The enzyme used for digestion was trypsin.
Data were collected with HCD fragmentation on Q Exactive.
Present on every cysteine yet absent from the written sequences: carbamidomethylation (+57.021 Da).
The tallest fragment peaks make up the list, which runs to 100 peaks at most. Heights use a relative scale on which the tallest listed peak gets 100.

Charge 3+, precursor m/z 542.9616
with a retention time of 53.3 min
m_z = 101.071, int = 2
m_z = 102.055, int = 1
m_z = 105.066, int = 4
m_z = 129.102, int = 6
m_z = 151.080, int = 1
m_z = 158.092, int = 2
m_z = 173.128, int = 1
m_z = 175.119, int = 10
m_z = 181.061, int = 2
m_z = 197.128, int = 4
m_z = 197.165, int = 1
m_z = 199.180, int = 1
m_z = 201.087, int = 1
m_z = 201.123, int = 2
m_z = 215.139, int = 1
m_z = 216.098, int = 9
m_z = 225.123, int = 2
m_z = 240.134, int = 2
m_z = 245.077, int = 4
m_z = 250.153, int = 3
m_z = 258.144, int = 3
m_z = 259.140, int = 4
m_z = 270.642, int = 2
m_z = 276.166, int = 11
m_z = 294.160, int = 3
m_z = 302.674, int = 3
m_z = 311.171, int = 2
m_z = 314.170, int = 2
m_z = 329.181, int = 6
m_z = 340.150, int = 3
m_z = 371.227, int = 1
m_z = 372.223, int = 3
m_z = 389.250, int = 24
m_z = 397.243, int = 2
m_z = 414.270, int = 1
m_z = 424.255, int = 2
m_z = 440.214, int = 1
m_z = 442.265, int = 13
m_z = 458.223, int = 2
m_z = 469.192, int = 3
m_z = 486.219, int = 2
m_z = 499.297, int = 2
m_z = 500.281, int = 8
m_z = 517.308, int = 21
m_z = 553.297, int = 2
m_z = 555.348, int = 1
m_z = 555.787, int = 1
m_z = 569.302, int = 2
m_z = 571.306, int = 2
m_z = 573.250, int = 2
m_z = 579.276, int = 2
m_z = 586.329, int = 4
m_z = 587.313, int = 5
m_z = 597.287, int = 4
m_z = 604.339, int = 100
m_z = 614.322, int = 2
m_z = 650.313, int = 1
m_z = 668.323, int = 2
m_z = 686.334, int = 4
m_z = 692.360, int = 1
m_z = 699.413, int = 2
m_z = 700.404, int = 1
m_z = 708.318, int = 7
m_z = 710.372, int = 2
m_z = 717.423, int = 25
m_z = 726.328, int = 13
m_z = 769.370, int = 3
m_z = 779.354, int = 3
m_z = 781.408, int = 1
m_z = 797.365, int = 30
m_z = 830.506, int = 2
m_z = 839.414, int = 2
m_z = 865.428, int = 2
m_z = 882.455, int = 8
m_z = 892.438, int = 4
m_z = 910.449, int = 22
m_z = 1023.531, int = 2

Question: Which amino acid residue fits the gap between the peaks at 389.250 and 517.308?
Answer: The match is glutamine (Q): gap 128.058, residue mass 128.059.

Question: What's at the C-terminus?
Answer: R = arginine.

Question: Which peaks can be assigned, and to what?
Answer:
  604.339 y5
  797.365 b7
  717.423 y6
  389.250 y3
  910.449 b8
  517.308 y4
  726.328 b6
  442.265 internal KEAL
  276.166 y2
  175.119 y1
  216.098 internal SQ
  882.455 a8
  500.281 y4-NH3
  708.318 b6-H2O
  329.181 internal KEA
  587.313 y5-NH3
  597.287 b5
  892.438 b8-H2O
  586.329 y5-H2O
  197.128 a2
  245.077 internal DE
  259.140 y2-NH3
  469.192 b4
  769.370 a7
  258.144 internal EK
  250.153 y4-H2O^2
  779.354 b7-H2O
  294.160 y5-NH3^2
  340.150 b3
  302.674 y5^2
  372.223 y3-NH3
  240.134 internal EK-H2O
  699.413 y6-H2O
  101.071 Q immonium
  499.297 y4-H2O
  201.123 internal IS
  830.506 y7
  579.276 b5-H2O
  314.170 internal EAL
  225.123 b2
  1023.531 b9
  458.223 internal EKEA
  158.092 y1-NH3
  311.171 internal KEA-H2O
  700.404 y6-NH3
  102.055 E immonium
  173.128 internal IS-CO
  201.087 internal EA
  555.787 b10^2
  215.139 internal LT

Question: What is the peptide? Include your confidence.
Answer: {"[Gln->pyro-Glu]-QLDEKEALISQLTR": "secure"}